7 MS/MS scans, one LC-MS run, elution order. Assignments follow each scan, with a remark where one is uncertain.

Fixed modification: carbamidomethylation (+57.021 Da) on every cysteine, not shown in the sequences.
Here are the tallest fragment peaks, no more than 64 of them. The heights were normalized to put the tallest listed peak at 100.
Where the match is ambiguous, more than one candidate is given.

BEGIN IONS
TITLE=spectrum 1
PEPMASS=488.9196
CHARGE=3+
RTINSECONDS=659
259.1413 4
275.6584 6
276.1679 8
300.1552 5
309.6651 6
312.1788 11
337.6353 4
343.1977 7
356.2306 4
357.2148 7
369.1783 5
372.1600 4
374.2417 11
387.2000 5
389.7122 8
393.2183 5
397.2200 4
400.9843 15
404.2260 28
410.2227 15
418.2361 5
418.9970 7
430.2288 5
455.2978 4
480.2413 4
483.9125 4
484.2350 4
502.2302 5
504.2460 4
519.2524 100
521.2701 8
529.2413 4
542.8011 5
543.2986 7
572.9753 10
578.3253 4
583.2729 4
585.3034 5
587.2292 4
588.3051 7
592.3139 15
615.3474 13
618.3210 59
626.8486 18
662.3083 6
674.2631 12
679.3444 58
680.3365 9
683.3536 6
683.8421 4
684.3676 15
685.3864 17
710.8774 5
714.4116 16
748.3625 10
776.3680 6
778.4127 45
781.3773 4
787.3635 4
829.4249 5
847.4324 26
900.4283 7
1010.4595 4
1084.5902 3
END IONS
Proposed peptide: VKQVN[Deamidated]GGYVDQTR
Estimated probability: 0.95
Mods: deamidation on N5
Monoisotopic mass: 1463.7369 Da
Intensity explained: 38%
Order taken from the database: V1-Q3, N5-G7, T12-R13
Assigned peaks: 276.1679: y2; 404.2260: y3; 519.2524: y4; 618.3210: y5; 309.6651: y5++; 781.3773: y6; 1010.4595: y9; 356.2306: b3; 455.2978: b4; 684.3676: b7; 847.4324: b8; 259.1413: y2-NH3; 387.2000: y3-NH3; 502.2302: y4-NH3; 829.4249: b8-H2O

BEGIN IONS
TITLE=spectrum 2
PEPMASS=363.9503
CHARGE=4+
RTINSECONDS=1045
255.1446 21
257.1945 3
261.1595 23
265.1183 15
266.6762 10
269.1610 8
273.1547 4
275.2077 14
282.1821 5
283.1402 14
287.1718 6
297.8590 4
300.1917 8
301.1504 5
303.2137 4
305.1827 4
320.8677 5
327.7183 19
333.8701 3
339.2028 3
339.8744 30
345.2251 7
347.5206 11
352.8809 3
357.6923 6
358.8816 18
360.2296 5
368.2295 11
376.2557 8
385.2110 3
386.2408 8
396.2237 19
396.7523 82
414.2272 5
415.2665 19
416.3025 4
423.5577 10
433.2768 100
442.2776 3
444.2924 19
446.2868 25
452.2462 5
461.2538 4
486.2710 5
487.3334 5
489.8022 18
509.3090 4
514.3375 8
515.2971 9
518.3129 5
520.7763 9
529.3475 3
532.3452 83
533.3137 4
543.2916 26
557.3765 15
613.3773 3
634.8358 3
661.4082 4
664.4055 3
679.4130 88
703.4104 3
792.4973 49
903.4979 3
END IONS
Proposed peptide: ALDLHAESEALKR
Estimated probability: 0.90
Mods: none
Monoisotopic mass: 1451.7732 Da
Intensity explained: 7%
Order taken from the database: A6-E7, S8-E9, K12-R13
Assigned peaks: 303.2137: y2; 416.3025: y3; 487.3334: y4; 703.4104: y6; 903.4979: y8; 452.2462: y8++; 520.7763: y9++; 347.5206: y9+++; 385.2110: y10+++; 634.8358: y11++; 423.5577: y11+++; 461.2538: y12+++

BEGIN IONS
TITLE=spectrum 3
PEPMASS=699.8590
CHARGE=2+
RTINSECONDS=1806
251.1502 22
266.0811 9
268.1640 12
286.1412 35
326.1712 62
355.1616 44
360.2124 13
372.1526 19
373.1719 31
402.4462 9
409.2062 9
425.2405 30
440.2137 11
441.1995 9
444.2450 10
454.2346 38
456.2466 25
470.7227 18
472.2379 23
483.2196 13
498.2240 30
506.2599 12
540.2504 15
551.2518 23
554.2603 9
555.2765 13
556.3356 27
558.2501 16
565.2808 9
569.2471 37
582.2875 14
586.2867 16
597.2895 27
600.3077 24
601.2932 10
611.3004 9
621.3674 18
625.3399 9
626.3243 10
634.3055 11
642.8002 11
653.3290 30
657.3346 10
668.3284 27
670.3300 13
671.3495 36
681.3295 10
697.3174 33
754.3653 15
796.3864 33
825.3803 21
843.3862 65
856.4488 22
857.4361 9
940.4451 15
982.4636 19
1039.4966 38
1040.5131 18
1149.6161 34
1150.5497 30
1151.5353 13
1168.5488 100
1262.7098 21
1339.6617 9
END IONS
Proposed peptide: GEVSVQAGDPVEVL
Estimated probability: 0.99
Mods: none
Monoisotopic mass: 1397.7038 Da
Intensity explained: 52%
Order taken from the database: G1-V3, A7-G8, V13-L14
Assigned peaks: 360.2124: y3; 556.3356: y5; 671.3495: y6; 286.1412: b3; 373.1719: b4; 472.2379: b5; 600.3077: b6; 843.3862: b9; 940.4451: b10; 1039.4966: b11; 1168.5488: b12; 355.1616: b4-H2O; 454.2346: b5-H2O; 582.2875: b6-H2O; 653.3290: b7-H2O; 825.3803: b9-H2O; 1150.5497: b12-H2O; 1151.5353: b12-NH3; 444.2450: a5; 326.1712: internal PVE; 372.1526: internal QAGD; 425.2405: internal PVEV; 441.1995: internal DPVE

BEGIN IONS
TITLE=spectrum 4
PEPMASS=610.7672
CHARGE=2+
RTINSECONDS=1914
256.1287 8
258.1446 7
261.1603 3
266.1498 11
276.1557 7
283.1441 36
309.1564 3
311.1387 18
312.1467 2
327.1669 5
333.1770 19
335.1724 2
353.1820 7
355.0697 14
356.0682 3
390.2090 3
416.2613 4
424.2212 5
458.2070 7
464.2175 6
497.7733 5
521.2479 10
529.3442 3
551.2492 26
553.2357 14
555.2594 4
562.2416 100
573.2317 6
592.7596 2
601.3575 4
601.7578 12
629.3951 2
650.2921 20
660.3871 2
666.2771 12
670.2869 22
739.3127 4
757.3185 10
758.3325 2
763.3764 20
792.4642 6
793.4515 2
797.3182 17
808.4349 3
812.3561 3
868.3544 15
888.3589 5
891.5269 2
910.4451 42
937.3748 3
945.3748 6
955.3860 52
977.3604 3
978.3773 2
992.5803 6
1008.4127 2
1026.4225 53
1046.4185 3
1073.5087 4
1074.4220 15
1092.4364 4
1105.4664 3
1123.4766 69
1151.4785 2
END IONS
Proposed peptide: PPASAMDSMGEK
Estimated probability: 0.99
Mods: none
Monoisotopic mass: 1219.5213 Da
Intensity explained: 69%
Order taken from the database: none
Assigned peaks: 276.1557: y2; 333.1770: y3; 464.2175: y4; 551.2492: y5; 666.2771: y6; 797.3182: y7; 868.3544: y8; 955.3860: y9; 1026.4225: y10; 1123.4766: y11; 562.2416: y11++; 266.1498: b3; 353.1820: b4; 424.2212: b5; 555.2594: b6; 670.2869: b7; 757.3185: b8; 888.3589: b9; 945.3748: b10; 1074.4220: b11; 258.1446: y2-H2O; 937.3748: y9-H2O; 1008.4127: y10-H2O; 1105.4664: y11-H2O; 553.2357: y11-H2O++; 335.1724: b4-H2O; 739.3127: b8-H2O; 601.7578: prec-H2O++; 256.1287: internal PAS; 327.1669: internal PASA; 458.2070: internal PASAM; 573.2317: internal PASAMD

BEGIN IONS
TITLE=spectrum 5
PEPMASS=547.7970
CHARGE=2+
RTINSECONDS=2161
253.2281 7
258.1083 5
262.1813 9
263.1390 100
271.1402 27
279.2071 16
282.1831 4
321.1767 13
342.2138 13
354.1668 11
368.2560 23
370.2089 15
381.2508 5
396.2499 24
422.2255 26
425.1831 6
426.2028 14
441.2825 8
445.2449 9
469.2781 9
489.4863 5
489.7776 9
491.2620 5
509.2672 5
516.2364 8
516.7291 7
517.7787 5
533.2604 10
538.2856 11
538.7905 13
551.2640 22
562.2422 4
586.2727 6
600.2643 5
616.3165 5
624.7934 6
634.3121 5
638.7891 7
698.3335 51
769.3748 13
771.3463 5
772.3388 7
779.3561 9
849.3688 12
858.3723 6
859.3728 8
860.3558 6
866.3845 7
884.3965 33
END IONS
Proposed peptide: GGGVVVVTYPF
Estimated probability: 0.99
Mods: none
Monoisotopic mass: 1093.5808 Da
Intensity explained: 31%
Order taken from the database: G1-V4, V7-T8, P10-F11
Assigned peaks: 263.1390: y2; 426.2028: y3; 271.1402: b4; 370.2089: b5; 469.2781: b6; 342.2138: a5; 441.2825: a6; 538.7905: prec-H2O++

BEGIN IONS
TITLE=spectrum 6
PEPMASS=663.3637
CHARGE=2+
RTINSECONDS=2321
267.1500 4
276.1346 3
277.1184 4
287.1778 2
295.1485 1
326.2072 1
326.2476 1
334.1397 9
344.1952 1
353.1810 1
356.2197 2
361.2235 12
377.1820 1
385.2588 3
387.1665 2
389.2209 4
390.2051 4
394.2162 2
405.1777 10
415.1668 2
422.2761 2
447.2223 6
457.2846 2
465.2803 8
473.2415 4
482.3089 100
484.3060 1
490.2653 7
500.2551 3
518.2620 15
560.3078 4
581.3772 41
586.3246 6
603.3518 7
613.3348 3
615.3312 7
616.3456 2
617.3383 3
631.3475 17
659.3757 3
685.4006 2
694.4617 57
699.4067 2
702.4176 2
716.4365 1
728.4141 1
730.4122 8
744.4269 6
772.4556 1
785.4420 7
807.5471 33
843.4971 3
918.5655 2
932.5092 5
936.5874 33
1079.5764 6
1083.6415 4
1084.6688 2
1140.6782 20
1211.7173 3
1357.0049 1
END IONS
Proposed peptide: FVFFGLPEIEK
Estimated probability: 0.75
Assigned peaks: 615.3312: y5; 728.4141: y6; 785.4420: y7; 932.5092: y8; 1079.5764: y9; 394.2162: b3

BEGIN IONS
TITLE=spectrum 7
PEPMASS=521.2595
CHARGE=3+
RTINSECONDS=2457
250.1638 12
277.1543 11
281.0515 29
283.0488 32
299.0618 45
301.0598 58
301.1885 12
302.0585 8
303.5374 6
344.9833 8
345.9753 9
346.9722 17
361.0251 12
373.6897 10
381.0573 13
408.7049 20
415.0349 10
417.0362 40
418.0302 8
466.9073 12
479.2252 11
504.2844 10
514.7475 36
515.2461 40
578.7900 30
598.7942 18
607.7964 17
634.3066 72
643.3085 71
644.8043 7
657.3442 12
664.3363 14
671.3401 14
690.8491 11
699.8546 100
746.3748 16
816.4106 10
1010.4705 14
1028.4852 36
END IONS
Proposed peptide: unidentified

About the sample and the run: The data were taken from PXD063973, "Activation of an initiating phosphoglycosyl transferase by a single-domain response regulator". The sample is from Myxococcus xanthus DK 1622. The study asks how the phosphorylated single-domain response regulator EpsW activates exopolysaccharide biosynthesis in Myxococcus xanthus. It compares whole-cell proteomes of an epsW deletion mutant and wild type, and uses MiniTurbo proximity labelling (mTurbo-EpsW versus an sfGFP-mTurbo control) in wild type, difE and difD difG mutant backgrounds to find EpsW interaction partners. The sample: strain: DK1622 background; material: cells. The proteins underwent trypsin digestion. Mass spectrometer: Orbitrap Exploris 480. Fragmentation method: HCD.